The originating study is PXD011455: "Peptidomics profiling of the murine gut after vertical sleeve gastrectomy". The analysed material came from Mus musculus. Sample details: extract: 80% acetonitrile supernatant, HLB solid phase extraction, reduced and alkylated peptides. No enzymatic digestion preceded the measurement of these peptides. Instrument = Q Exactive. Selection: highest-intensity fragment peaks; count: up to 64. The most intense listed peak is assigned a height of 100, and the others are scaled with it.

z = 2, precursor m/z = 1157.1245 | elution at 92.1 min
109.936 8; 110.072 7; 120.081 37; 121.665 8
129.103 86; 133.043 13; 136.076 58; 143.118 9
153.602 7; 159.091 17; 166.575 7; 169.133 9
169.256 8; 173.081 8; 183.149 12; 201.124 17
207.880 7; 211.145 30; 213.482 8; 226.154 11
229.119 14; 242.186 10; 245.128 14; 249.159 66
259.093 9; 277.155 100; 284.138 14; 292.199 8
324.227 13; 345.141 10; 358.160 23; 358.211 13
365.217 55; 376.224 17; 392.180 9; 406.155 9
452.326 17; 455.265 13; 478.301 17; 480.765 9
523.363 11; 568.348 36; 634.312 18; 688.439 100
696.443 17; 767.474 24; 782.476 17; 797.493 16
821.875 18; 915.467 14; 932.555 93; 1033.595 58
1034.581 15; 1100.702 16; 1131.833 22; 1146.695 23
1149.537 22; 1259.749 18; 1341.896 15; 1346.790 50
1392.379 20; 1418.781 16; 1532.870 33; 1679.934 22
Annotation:
365.217: y3+
478.301: y4+
688.439: y6+
932.555: y8+
1033.595: y9+
1146.695: y10+
1346.790: y12+
1532.870: y14+
1679.934: y15+
277.155: b2+
376.224: b3+
634.312: b5+
358.211: b3-H2O+
1149.537: b10-H2O+
249.159: a2+
183.149: int(PL-CO)
201.124: int(SL)
211.145: int(PL)
229.119: int(VE)
242.186: int(LK)
245.128: int(PF)
259.093: int(EE)
324.227: int(PLL)
358.160: int(VEE)
392.180: int(YVE)
455.265: int(PFPL)
523.363: int(PLLKA)
568.348: int(PFPLL)
696.443: int(PFPLLK)
120.081: imm. F
136.076: imm. Y
Ranked matches: {"LYVEEFDASLLTPFPLLKAF": "firm"}
PTMs: none | Cleavages seen: 11 of 19 | Measured neutral mass: 2312.234 Da